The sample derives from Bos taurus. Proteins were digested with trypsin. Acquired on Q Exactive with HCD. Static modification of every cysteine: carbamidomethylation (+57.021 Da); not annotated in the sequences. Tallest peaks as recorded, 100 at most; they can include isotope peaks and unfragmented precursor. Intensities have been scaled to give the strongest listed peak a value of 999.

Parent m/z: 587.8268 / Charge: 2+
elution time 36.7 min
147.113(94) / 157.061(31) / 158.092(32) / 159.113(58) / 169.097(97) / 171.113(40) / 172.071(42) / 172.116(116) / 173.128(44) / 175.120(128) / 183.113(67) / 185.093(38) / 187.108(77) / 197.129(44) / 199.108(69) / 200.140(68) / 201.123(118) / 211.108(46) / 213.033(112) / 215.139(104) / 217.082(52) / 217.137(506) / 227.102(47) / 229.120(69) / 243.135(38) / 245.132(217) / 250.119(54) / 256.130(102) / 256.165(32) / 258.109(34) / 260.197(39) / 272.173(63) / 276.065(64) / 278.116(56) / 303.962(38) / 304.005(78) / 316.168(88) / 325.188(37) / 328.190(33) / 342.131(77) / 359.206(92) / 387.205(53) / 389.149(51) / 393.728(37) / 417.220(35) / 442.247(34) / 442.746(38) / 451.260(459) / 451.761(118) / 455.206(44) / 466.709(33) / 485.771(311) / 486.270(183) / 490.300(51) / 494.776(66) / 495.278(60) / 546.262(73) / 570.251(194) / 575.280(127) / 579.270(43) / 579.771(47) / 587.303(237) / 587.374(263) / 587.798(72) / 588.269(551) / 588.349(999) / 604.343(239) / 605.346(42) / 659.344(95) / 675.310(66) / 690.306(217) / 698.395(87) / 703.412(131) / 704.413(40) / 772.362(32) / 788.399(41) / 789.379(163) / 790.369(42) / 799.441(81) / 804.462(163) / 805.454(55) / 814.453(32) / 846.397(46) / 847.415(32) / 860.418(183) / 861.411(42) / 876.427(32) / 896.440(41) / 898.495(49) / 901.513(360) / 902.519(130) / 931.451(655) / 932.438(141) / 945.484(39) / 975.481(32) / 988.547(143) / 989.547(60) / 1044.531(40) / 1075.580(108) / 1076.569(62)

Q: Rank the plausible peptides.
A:
#1 VSSPTVNTTLR | almost certain, 99%

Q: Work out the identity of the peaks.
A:
y1: 175.120
y4: 490.300
y5: 604.343
y6: 703.412
y7: 804.462
y8: 901.513
y8^2: 451.260
y9: 988.547
y9^2: 494.776
y10: 1075.580
b2: 187.108
y1-NH3: 158.092
y7-H2O^2: 393.728
y8-NH3^2: 442.746
y9-H2O^2: 485.771
b2-H2O: 169.097
b3-H2O: 256.130
a2: 159.113
y8^2 13C: 451.761
y9-H2O^2 13C: 486.270
y9^2 13C: 495.278
y5 13C: 605.346
y6 13C: 704.413
y8 13C: 902.519
y9 13C: 989.547
Another precursor seems to contribute: MIAAVDTDSPR (2+, m/z 588.29): b2 245.132, y2 272.173, b3 316.168, y3 359.206, b4 387.205, y5 575.280, y6 690.306, y7 789.379, y8 860.418, y9 931.451, y10 1044.531